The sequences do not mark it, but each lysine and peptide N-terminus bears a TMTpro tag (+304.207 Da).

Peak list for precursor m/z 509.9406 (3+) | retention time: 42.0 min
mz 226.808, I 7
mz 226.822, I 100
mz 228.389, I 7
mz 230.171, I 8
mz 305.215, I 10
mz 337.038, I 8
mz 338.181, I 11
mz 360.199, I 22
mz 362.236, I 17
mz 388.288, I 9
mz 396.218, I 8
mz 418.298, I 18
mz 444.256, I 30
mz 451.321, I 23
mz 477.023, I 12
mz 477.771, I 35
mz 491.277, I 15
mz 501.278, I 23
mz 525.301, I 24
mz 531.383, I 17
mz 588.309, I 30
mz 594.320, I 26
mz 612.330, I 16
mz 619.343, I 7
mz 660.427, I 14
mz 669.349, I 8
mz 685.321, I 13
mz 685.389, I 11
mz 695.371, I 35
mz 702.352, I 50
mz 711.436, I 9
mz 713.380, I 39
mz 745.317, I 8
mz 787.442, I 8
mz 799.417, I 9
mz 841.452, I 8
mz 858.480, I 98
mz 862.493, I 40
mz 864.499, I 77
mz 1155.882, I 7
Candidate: GYSTLNSGPATR (0.99)
Mods: only the fixed ones; Elemental formula: C59[13C]7H107N17[15N]2O22; Matched intensity: 34%; Cleavages seen: 8 of 11; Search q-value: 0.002; Neutral mass: 1526.800 Da
Matched peaks: 305.22 whole tag, 362.24 b1, 444.26 y4, 501.28 y5, 525.30 b2, 588.31 y6, 594.32 b3-H2O, 612.33 b3, 685.32 y7-NH3, 695.37 b4-H2O, 702.35 y7, 713.38 b4

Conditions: Digested with trypsin. Measurements were performed with Orbitrap Fusion Lumos as the instrument.